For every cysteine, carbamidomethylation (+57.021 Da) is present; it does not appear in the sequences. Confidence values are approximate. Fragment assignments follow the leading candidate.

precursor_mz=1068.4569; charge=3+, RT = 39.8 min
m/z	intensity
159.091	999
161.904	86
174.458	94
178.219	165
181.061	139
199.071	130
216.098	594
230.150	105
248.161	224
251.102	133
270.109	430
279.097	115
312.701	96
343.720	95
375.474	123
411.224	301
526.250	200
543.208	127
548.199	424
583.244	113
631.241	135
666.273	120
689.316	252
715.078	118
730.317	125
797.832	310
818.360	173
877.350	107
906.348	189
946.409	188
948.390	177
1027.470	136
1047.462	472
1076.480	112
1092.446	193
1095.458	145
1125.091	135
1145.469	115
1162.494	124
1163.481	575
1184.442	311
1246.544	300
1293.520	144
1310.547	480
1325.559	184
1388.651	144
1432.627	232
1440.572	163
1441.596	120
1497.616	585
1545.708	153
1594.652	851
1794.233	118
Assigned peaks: {"y2 +TK": 248.161, "y3 +Y": 411.224, "y4 +D": 526.250, "y5 +Y": 689.316, "y6 +E": 818.360, "y7 +Q": 946.409, "y8 +T": 1047.462, "y9 +D": 1162.494, "y10 +Y": 1325.559, "y11 +D": 1440.572, "y12 +G": 1497.616, "y13 +P": 1594.652, "y13 2+": 797.832, "b2 +SQ": 216.098, "b10": 1092.446, "b11 +A": 1163.481, "b12 +F": 1310.547, "y2-H2O": 230.150, "b2-NH3": 199.071, "b11-H2O": 1145.469, "b12-CH4SO": 1246.544, "b12-NH3": 1293.520, "b13-CH4SO": 1432.627, "b14-CH4SO": 1545.708, "DY-CO internal": 251.102, "PGD internal": 270.109, "DY internal": 279.097, "YDYT internal": 543.208, "PGDYD internal": 548.199, "W immonium": 159.091}
Suggested sequence: SQFAM(+15.99)TGDHTAFWIPGDYDTQEYDYTK
How sure: high, 99%
Modifications: oxidation on M5; Monoisotopic mass: 3202.3502 Da; Mass error: -0.4 ppm; Backbone bonds with an ion: 16 of 26; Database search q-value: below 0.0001

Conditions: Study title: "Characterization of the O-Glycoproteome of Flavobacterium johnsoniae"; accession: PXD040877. The origin of the sample is Flavobacterium johnsoniae UW101. Proteins were digested with trypsin. Mass spectrometer used: Orbitrap Fusion Lumos.